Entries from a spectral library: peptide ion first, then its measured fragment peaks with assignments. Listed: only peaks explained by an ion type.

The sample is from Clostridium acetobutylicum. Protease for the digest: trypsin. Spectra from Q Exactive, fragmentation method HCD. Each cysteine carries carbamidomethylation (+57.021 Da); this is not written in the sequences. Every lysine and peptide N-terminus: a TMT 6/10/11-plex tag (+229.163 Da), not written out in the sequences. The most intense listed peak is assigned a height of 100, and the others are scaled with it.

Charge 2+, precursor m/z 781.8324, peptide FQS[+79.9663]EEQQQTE
101.071 58 Q immonium
102.055 25 E immonium
148.060 65 y1
212.102 26 QT-H2O internal
230.113 14 QT internal
230.170 15 intact tag
231.097 26 y2-H2O
240.097 67 EQ-H2O internal
249.107 89 y2
257.124 45 QQ internal
258.108 8 EQ internal
349.242 6 a1
359.155 44 y3-H2O
360.138 8 y3-NH3
377.165 6 y3
377.237 26 b1
487.213 16 y4-H2O
505.296 45 b2
574.317 41 b3-H3PO4
615.272 6 y5-H2O
703.359 85 b4-H3PO4
801.335 16 b4
832.401 100 b5-H3PO4
902.385 8 a5
930.378 60 b5
960.460 98 b6-H3PO4
1030.438 9 a6
1058.435 56 b6
1088.518 66 b7-H3PO4
1186.495 24 b7
1216.576 18 b8-H3PO4
1314.556 8 b8
Chance of being right: 0.99